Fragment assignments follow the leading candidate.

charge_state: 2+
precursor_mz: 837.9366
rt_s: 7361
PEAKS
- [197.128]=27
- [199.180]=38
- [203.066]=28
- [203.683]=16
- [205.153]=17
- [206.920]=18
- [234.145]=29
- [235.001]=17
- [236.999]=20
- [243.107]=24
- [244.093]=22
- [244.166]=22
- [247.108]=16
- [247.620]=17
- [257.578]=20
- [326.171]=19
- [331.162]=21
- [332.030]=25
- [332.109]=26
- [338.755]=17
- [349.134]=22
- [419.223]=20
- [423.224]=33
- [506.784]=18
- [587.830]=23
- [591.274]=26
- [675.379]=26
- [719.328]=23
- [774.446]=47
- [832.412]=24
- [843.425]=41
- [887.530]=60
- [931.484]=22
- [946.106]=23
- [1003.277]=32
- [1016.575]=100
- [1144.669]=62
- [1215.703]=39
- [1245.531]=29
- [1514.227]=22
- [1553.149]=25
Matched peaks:
ion	m/z
b_2	203.066
b_3	332.109
y_6	675.379
y_7	774.446
y_8	887.530
y_9	1016.575
y_10	1144.669
y_11	1215.703
Peptide call: SDEQAKELVNSLSVR (99%)
Formula: C69H119N21O27
Matched intensity: 34%
Species: Chlorobaculum tepidum
Observed mass: 1673.859 Da
Stretches of unproven order: S1-D2, N10-R15

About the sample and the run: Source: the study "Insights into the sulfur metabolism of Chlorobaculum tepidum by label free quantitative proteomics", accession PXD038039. The material is from Chlorobaculum tepidum TLS. Experimental condition: material: whole cell lysate; time: 40 hours post incubation. Proteolytic enzyme: trypsin. MS2 fragmentation method: HCD.